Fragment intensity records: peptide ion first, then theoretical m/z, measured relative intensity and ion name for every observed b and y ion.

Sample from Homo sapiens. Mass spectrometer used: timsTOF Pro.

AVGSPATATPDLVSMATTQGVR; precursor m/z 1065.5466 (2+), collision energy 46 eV
315.166: 72 (b4)
331.209: 58 (y3)
412.219: 63 (b5)
483.256: 50 (b6)
560.315: 47 (y5)
584.304: 85 (b7)
655.341: 67 (b8)
661.363: 22 (y6)
732.400: 67 (y7)
756.389: 57 (b9)
863.440: 16 (y8)
950.472: 16 (y9)
968.468: 57 (b11)
1162.625: 24 (y11)
1180.621: 39 (b13)
1374.705: 100 (y13)
1475.752: 59 (y14)

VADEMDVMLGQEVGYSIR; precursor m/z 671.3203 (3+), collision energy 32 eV
546.223: 92 (b5)
595.320: 100 (y5)
661.250: 60 (b6)
694.388: 81 (y6)
760.318: 89 (b7)
823.431: 90 (y7)
891.359: 95 (b8)
1004.443: 55 (b9)
1008.511: 51 (y9)

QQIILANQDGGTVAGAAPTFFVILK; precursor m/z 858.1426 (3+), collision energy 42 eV
257.124: 100 (b2)
310.213: 73 (y5^2)
370.208: 55 (b3)
472.349: 45 (y4)
482.797: 73 (y8^2)
483.293: 46 (b4)
518.315: 54 (y9^2)
596.377: 35 (b5)
619.418: 35 (y5)
667.398: 47 (y13^2)
667.414: 58 (b6)
766.486: 35 (y6)
781.457: 66 (b7)
909.515: 32 (b8)
953.507: 30 (y19^2)
964.587: 28 (y8)
989.026: 91 (y20^2)
1035.624: 42 (y9)
1081.564: 21 (b10)
1106.661: 33 (y10)
1163.682: 32 (y11)
1234.719: 11 (y12)
1239.633: 32 (b12)

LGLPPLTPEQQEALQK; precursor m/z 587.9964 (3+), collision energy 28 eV
284.197: 28 (b3)
381.250: 19 (b4)
388.255: 25 (y3)
422.730: 42 (y7^2)
459.293: 23 (y4)
478.302: 22 (b5)
535.777: 100 (y9^2)
586.301: 30 (y10^2)
588.335: 27 (y5)
591.386: 30 (b6)
692.434: 29 (b7)
716.394: 39 (y6)
739.896: 27 (y13^2)
789.487: 25 (b8)
844.452: 25 (y7)
918.529: 41 (b9)
973.495: 8 (y8)
1070.548: 23 (y9)
1284.679: 4 (y11)

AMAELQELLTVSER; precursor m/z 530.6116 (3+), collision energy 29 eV
391.194: 46 (y3)
403.165: 25 (b4)
409.243: 57 (y7^2)
490.262: 100 (y4)
516.249: 43 (b5)
591.310: 57 (y5)
644.307: 28 (b6)
704.394: 35 (y6)
773.350: 28 (b7)
817.478: 25 (y7)
886.434: 40 (b8)
946.520: 15 (y8)

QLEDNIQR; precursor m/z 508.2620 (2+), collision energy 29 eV
303.178: 83 (y2)
416.262: 55 (y3)
530.305: 61 (y4)
645.331: 100 (y5)
774.374: 85 (y6)
887.458: 42 (y7)

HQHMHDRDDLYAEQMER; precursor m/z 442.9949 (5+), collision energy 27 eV
266.125: 44 (b2)
304.162: 20 (y2)
435.202: 59 (y3)
529.223: 34 (b8^2)
534.224: 36 (b4)
563.261: 27 (y4)
586.736: 100 (b9^2)
643.278: 92 (b10^2)
713.325: 27 (y11^2)
724.810: 25 (b11^2)
786.310: 41 (b6)

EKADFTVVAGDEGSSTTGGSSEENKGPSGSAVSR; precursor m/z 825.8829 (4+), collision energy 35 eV
329.182: 45 (b3)
444.209: 42 (b4)
481.253: 61 (b9^2)
576.310: 31 (y6)
692.325: 32 (b6)
702.839: 53 (y14^2)
746.355: 63 (y15^2)
747.341: 66 (b15^2)
774.866: 43 (y16^2)
791.393: 49 (b7)
797.865: 42 (b16^2)
803.377: 100 (y17^2)
817.416: 29 (y9)
853.901: 47 (y18^2)
876.900: 61 (b18^2)
890.462: 17 (b8)
904.424: 50 (y19^2)
947.940: 42 (y20^2)
961.499: 5 (b9)
1019.967: 55 (y22^2)
1170.513: 62 (y25^2)
1491.703: 23 (y15)

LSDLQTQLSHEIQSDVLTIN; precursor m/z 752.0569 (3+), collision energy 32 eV
246.145: 25 (y2)
316.150: 27 (b3)
347.193: 45 (y3)
429.234: 19 (b4)
460.277: 29 (y4)
557.293: 25 (b5)
559.345: 19 (y5)
626.812: 31 (b11^2)
658.341: 52 (b6)
683.354: 40 (b12^2)
747.383: 31 (b13^2)
786.399: 9 (b7)
790.899: 51 (b14^2)
798.915: 19 (y14^2)
848.413: 100 (b15^2)
849.439: 11 (y15^2)
889.463: 22 (y8)
897.947: 92 (b16^2)
899.483: 13 (b8)
954.489: 21 (b17^2)
986.515: 9 (b9)
1005.013: 21 (b18^2)
1123.574: 6 (b10)
1252.617: 11 (b11)
1268.648: 3 (y11)
1365.701: 18 (b12)
1493.759: 23 (b13)